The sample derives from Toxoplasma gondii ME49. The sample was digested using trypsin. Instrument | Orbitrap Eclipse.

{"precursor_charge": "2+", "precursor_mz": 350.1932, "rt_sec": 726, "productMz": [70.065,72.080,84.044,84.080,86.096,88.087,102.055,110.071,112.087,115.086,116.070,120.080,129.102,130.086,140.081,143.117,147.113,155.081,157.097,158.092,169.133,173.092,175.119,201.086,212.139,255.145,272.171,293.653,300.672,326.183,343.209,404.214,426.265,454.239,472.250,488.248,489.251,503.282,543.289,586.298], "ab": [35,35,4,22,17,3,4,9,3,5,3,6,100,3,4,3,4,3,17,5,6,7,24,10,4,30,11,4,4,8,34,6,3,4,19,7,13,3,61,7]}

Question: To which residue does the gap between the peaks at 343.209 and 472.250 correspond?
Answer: Observed 129.041, residue mass 129.043, matched to glutamate (E).

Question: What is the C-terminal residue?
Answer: Arginine, symbol R.

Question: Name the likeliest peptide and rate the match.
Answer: GVAEAPR
Confidence: very high, 99%

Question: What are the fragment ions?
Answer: 129.102 (a(2)), 543.289 (y(5)), 70.065 (Imm-P), 72.080 (Imm-V), 343.209 (y(3)), 255.145 (y(2)-17), 175.119 (y(1)), 472.250 (y(4)), 157.097 (b(2)), 272.171 (y(2)), 201.086 (internal-AE), 326.183 (y(3)-17), 173.092 (internal-AE-28), 158.092 (y(1)-17), 454.239 (y(4)-18), 84.044 (Imm-E-18), 102.055 (Imm-E), 112.087 (Imm-R-17)

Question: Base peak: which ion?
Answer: m/z 129.102 corresponds to a(2), i.e. the first 2 residues (GV), charge 1+, minus CO.